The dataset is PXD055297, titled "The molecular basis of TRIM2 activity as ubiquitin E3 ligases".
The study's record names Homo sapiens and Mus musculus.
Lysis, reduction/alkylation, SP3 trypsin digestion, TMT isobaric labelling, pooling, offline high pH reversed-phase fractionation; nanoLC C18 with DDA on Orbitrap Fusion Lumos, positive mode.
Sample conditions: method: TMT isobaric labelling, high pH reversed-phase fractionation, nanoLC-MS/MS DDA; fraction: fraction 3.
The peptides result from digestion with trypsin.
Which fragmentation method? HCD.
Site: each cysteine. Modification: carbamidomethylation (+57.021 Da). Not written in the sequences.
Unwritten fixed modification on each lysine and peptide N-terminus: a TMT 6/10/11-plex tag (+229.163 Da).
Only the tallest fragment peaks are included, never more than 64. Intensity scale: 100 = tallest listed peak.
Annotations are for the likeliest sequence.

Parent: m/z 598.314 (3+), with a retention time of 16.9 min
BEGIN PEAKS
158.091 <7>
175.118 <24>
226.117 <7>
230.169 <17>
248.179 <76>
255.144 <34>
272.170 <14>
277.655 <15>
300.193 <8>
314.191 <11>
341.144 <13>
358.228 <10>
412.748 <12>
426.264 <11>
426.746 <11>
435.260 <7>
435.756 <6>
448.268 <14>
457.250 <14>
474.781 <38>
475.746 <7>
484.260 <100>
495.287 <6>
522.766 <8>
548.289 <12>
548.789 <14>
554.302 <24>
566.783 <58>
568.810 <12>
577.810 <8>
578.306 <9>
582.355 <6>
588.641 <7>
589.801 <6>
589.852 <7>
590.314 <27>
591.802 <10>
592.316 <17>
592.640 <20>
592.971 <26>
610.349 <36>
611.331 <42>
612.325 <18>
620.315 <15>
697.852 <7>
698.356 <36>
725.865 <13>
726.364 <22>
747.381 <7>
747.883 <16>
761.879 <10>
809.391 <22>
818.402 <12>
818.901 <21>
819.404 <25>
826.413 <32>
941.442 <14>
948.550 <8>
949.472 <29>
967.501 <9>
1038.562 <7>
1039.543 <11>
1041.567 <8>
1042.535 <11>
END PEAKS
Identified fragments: y1-NH3 = 158.091, y1 = 175.118, internal PQ = 226.117, intact tag = 230.169, y2-NH3 = 255.144, y2 = 272.170, y6++ = 277.655, b4++ = 314.191, internal PQD = 341.144, b2-NH3 = 426.264, b6++ = 426.746, y5 = 457.250, b7-NH3++ = 475.746, b7++ = 484.260, b8++ = 548.289, b8++ iso1 = 548.789, y6 = 554.302, b9++ = 591.802, parent-NH3+++ = 592.640, parent-NH3+++ iso1 = 592.971, b4-NH3 = 610.349, b10++ = 620.315, y8 = 698.356, b13++ = 725.865, b13++ iso1 = 726.364, y9-NH3 = 809.391, y9 = 826.413, y10 = 941.442
Shortlist:
* RGPSPQDQSGPGGAPR: 99%
Mods: only the fixed ones
Calculated monoisotopic mass: 1791.9179 Da
Intensity explained: 50%
Bond coverage: 10 of 15
From protein: Putative lipid scramblase CLPTM1 (Clptm1, Q8VBZ3)
Position in protein: 75-90
Taxon: Mus musculus
Order taken from the database: R1-S4, P5-Q6